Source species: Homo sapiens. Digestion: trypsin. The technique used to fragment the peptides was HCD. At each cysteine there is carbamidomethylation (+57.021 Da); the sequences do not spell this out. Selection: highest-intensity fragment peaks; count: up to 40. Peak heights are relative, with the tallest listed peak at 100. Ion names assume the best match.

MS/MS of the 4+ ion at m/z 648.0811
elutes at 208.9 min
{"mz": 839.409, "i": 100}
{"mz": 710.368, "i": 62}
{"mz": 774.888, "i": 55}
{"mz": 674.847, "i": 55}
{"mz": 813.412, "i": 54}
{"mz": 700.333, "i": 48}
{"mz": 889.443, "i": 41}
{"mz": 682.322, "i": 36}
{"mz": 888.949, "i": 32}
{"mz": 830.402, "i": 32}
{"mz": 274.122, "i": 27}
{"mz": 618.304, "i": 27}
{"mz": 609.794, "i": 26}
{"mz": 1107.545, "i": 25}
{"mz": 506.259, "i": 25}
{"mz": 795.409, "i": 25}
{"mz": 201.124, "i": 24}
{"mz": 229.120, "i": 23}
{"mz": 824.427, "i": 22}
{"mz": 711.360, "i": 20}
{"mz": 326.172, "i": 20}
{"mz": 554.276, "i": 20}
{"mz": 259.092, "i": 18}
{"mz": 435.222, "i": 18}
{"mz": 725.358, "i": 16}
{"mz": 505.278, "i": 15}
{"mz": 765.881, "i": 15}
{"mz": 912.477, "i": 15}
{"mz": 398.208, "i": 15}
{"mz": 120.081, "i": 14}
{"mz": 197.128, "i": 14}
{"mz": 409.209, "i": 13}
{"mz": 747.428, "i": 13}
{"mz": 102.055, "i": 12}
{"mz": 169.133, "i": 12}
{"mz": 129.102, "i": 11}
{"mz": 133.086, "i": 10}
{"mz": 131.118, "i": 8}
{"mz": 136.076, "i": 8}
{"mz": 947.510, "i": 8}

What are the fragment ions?
* 435.222 = y4+
* 506.259 = y5+ +A
* 747.428 = y7+ +KI
* 947.510 = y9+ +AE
* 1107.545 = y10+ +C
* 554.276 = y10++
* 618.304 = y11++ +Q
* 674.847 = y12++ +I
* 710.368 = y13++ +A
* 774.888 = y14++ +E
* 839.409 = y15++ +E
* 888.949 = y16++ +V
* 274.122 = b2+ +IC
* 700.333 = b6+
* 813.412 = b7+ +L
* 912.477 = b8+ +V
* 129.102 = y1-H2O+
* 609.794 = y11-NH3++
* 765.881 = y14-H2O++
* 830.402 = y15-H2O++
* 682.322 = b6-H2O+
* 795.409 = b7-H2O+
* 169.133 = internal PV-CO
* 197.128 = internal PV
* 201.124 = internal VE-CO
* 229.120 = internal VE
* 259.092 = internal EE
* 326.172 = internal PVE
* 102.055 = immonium E
* 889.443 = y16++ iso1

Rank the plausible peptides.
1. ICPVETLVEEAIQCAEKIASNSK (prob. 0.99)

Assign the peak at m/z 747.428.
m/z 747.428 corresponds to y7+, i.e. the last 7 residues (KIASNSK), charge 1+.